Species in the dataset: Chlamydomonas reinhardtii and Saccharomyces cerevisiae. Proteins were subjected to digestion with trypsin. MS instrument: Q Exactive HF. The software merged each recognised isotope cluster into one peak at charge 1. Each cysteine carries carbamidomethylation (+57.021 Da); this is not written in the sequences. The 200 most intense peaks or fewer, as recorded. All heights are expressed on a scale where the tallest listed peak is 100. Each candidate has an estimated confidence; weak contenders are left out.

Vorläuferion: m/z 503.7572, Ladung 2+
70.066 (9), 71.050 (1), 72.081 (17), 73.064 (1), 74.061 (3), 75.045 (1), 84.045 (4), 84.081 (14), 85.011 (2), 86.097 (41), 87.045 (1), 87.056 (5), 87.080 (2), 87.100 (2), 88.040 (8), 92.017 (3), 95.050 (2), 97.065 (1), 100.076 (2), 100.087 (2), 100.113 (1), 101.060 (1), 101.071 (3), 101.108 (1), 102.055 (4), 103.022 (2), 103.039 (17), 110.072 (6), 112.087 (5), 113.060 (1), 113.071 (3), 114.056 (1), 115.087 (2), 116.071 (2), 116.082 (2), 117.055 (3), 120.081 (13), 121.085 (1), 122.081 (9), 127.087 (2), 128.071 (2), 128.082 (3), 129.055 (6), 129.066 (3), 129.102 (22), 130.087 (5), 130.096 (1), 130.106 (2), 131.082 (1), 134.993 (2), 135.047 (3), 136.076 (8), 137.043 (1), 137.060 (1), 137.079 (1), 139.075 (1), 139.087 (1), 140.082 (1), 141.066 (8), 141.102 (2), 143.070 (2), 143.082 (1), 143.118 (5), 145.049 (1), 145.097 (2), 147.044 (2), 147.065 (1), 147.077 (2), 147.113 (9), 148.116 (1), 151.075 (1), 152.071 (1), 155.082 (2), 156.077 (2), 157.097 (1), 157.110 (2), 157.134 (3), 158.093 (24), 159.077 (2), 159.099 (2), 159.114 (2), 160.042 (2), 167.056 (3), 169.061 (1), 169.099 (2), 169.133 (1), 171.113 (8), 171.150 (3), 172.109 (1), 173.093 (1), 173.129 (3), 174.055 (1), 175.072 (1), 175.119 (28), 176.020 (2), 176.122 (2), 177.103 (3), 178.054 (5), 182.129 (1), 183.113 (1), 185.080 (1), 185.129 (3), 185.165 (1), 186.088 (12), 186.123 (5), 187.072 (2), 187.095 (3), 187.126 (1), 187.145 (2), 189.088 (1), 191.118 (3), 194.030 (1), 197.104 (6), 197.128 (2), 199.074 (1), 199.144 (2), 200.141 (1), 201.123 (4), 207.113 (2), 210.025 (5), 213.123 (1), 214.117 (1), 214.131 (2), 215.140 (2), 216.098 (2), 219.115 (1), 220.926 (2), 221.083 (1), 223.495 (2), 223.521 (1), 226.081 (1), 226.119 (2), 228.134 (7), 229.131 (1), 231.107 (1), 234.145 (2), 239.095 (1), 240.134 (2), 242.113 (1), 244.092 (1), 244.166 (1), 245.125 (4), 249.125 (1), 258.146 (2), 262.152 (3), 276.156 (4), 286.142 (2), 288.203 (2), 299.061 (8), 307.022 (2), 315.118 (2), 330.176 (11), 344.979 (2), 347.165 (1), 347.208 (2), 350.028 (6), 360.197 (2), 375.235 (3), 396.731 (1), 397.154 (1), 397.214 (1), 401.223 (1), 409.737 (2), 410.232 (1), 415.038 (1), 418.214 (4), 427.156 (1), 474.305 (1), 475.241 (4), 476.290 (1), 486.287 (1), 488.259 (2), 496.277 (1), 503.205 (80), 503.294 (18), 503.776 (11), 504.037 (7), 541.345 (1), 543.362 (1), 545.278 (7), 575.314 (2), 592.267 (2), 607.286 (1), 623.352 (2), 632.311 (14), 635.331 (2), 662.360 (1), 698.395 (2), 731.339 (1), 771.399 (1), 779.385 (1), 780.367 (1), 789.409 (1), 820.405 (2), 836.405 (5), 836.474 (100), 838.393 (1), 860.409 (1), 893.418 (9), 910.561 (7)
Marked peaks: 175.119 (y1 +R), 360.197 (y3 +GQ), 488.259 (y4 +Q), 545.278 (y5 +G), 632.311 (y6 +S), 779.385 (y7 +F), 836.405 (y8 +G), 893.418 (y9 +G), 171.113 (b2 +LG), 228.134 (b3 +G), 157.110 (y1-H2O), 158.093 (y1-NH3), 143.118 (a2), 200.141 (a3), 84.045 (Imm-Q-NH3), 86.097 (Imm-L/I), 101.071 (Imm-Q), 112.087 (Imm-R-NH3), 120.081 (Imm-F), 121.085 (Imm-F isotope), 176.122 (y1 isotope)
Best match: LGGFSGQGQR
Estimated confidence: high, 99%
Theoretical neutral mass: 1005.4992 Da
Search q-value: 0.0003
Residues the ladder does not order: G8-Q9